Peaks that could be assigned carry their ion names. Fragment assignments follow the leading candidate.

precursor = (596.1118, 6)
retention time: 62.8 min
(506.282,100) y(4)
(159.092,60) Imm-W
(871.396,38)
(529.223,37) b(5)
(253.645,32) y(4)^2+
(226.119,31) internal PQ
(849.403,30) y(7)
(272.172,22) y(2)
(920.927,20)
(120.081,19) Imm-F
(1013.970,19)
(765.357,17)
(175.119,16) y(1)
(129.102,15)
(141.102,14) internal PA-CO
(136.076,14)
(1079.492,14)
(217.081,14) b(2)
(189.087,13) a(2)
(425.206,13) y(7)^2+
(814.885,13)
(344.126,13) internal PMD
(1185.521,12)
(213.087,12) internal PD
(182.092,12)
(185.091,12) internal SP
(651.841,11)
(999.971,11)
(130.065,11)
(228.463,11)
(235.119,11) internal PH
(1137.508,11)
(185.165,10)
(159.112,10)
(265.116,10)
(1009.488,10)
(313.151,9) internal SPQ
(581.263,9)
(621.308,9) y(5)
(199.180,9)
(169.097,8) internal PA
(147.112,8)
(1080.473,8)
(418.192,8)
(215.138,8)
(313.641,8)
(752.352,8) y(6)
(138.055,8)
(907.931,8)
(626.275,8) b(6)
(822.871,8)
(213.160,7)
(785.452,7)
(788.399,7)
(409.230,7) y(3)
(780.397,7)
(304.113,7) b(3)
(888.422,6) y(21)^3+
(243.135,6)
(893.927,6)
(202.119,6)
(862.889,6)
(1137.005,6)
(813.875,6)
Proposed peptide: SESPQPAPDWGSQRPFHRFDDVWPMDPHPR - 90%
Elemental formula: C160H223N47O46S
Precursor mass error: -0.1 ppm
Intensity explained: 55%
Bond coverage: 12 of 29
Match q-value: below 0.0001
Taxon: Homo sapiens

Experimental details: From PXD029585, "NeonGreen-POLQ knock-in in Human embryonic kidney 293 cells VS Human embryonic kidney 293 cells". In terms of species, the sample is from Homo sapiens. Sample details: strain: HEK-293T; material: nuclear extract; extract: mNeonGreen-Trap immunoprecipitation. Digest: trypsin. Fragment spectra were generated by HCD and measured on Orbitrap Exploris 480.